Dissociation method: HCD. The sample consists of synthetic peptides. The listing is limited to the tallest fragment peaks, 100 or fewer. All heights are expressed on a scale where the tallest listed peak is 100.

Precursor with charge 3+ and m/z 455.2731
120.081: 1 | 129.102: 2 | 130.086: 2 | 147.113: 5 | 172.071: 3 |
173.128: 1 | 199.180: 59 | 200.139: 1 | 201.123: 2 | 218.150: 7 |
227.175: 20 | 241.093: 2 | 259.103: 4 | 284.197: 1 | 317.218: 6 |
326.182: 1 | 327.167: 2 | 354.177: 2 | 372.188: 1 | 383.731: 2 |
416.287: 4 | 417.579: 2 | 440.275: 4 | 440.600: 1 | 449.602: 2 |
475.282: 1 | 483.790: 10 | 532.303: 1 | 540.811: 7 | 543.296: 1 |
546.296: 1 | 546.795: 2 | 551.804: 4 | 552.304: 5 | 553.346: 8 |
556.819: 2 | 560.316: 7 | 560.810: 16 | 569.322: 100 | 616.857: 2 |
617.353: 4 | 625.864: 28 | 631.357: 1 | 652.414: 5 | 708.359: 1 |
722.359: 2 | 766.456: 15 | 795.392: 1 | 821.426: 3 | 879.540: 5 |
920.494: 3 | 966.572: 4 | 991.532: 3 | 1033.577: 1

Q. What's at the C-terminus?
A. Lysine (K).

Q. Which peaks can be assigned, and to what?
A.
- y1 +K, 147.113
- y2 +A, 218.150
- y3 +V, 317.218
- y4 +V, 416.287
- y5 +H, 553.346
- y6 +V, 652.414
- y7 +N, 766.456
- y7^2, 383.731
- y8 +L, 879.540
- y8^2, 440.275
- y9 +S, 966.572
- y9^2, 483.790
- y10^2 +N, 540.811
- y11^2 +G, 569.322
- y12^2 +L, 625.864
- y12^3, 417.579
- b2 +LL, 227.175
- b3 +G, 284.197
- y1-H2O, 129.102
- y1-NH3, 130.086
- y2-H2O, 200.139
- y2-NH3, 201.123
- y10-NH3^2, 532.303
- y11-H2O^2, 560.316
- y11-NH3^2, 560.810
- y12-H2O^2, 616.857
- y12-NH3^2, 617.353
- a2, 199.180
- precursor-NH3^3, 449.602
- int GN, 172.071
- int GNS-H2O, 241.093
- int GNS, 259.103
- int LGNS, 372.188

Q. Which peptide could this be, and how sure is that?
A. LLGNSLNVHVVAK - firm, 99%